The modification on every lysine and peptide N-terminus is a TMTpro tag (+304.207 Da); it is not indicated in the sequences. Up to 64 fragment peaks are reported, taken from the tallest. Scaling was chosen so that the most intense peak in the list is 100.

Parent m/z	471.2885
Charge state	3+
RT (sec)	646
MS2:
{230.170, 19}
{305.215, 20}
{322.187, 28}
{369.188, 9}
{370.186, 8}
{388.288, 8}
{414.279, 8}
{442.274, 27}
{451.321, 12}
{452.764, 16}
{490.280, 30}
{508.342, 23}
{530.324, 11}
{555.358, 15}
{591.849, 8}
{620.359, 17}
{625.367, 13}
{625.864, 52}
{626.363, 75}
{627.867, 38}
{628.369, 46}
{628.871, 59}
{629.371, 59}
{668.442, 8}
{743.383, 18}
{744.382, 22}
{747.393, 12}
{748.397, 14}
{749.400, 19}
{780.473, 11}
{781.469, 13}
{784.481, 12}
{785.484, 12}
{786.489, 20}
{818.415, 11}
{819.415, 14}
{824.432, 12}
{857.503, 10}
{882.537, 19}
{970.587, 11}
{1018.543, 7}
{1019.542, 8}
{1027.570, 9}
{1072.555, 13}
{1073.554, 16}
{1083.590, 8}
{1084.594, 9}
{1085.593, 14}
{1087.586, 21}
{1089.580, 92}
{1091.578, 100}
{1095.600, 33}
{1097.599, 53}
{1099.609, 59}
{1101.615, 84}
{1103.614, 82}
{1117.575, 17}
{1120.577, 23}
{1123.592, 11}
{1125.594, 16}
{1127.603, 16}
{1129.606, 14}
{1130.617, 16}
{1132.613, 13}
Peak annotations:
451.321: y1 +K
508.342: y2 +G
857.503: y5 +IVD(+21.98)
970.587: y6 +I
442.274: b1 +H
555.358: b2 +I
668.442: b3 +I
452.764: b5^2 +VD(+21.98)
414.279: a1
305.215: tag ion
Ranked matches:
  HIIVDGK plus a sodium ion in place of a proton (+21.982 Da), site not determined	possible, 40%

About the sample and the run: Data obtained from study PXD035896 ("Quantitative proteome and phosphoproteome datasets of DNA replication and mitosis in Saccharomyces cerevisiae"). The sample was sourced from Saccharomyces cerevisiae. Sample conditions: strain: W303; material: cells; genotype: wild type; medium: YEPD (yeast extract, peptone, glucose); method: TMT isobaric labelling. The digest was prepared with trypsin. Fragmentation = HCD.